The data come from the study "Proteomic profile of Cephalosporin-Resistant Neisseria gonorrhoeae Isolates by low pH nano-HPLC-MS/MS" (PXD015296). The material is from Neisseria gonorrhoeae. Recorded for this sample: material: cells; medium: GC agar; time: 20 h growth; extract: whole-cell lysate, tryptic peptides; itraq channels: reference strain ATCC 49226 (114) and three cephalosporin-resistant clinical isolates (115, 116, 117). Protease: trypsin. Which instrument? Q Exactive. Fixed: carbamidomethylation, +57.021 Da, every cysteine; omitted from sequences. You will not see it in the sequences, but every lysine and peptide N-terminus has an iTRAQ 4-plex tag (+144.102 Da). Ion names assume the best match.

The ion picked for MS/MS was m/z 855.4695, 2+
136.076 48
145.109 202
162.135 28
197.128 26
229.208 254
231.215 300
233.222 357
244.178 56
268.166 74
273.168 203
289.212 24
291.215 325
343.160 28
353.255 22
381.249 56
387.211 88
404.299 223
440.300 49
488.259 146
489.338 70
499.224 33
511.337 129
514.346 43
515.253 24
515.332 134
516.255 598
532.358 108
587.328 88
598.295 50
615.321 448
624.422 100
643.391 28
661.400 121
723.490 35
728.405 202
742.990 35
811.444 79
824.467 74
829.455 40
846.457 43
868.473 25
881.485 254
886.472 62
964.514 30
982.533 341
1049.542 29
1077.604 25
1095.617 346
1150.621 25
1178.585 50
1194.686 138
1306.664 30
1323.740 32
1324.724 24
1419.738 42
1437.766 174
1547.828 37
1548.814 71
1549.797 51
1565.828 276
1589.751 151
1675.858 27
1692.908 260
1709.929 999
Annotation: 1709.929 = p, 516.255 = b3, 615.321 = b4, 1095.617 = y8, 982.533 = y7, 291.215 = y1, 881.485 = y6, 404.299 = y2, 273.168 = b1, 145.109 = cleaved tag, 728.405 = b5, 1437.766 = y11, 488.259 = a3, 1194.686 = y9, 515.332 = y3-17, 661.400 = y4, 532.358 = y3, 587.328 = a4, 387.211 = b2, 811.444 = b6-18, 824.467 = y5, 886.472 = b7, 598.295 = b4-17, 1178.585 = b9, 136.076 = imm Y, 514.346 = y3-18, 846.457 = p-18^2, 829.455 = b6, 499.224 = b3-17, 1323.740 = y10, 964.514 = y7-18, 1049.542 = b8, 343.160 = internal-NEV, 643.391 = y4-18, 1077.604 = y8-18
Proposed peptide: QNEVLTGYEQLK
Est. probability: 99%
PTMs: only the fixed ones
Molecular formula: C70[13C]6H124N18[15N]2O24
Monoisotopic mass: 1708.9239 Da
Precursor mass error: +0.3 ppm
Explained intensity: 69%
Residues whose order the peaks leave open: none